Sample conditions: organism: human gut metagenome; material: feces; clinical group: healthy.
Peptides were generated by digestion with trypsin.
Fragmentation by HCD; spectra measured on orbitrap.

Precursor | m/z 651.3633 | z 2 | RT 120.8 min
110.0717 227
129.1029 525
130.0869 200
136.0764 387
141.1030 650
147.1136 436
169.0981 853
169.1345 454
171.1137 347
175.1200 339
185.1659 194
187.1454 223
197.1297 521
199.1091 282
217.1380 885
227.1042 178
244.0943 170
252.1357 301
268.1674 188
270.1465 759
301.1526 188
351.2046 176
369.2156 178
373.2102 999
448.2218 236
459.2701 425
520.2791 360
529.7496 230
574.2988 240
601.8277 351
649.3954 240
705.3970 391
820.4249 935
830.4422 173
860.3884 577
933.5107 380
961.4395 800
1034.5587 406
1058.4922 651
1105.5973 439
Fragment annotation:
147.1136,y1 +K
373.2102,y3 +PE
520.2791,y4 +F
705.3970,y6 +GK
820.4249,y7 +N(+0.98)
933.5107,y8 +I
1034.5587,y9 +T
1105.5973,y10 +A
601.8277,y11²⁺ +P
197.1297,b2 +VP
268.1674,b3 +A
369.2156,b4 +T
129.1029,y1-H2O
130.0869,y1-NH3
351.2046,b4-H2O
169.1345,a2
252.1357,internal-PAT-H2O
270.1465,internal-PAT
301.1526,internal-N(+0.98)GK
448.2218,internal-N(+0.98)GKF
Plausible peptides: {"VPATIN(+0.98)GKFPEK": "99%"}
PTMs: deamidation on N6
Chemical formula: C60H96N14O18
Calculated mass: 1300.7027 Da
Error: +7.2 ppm
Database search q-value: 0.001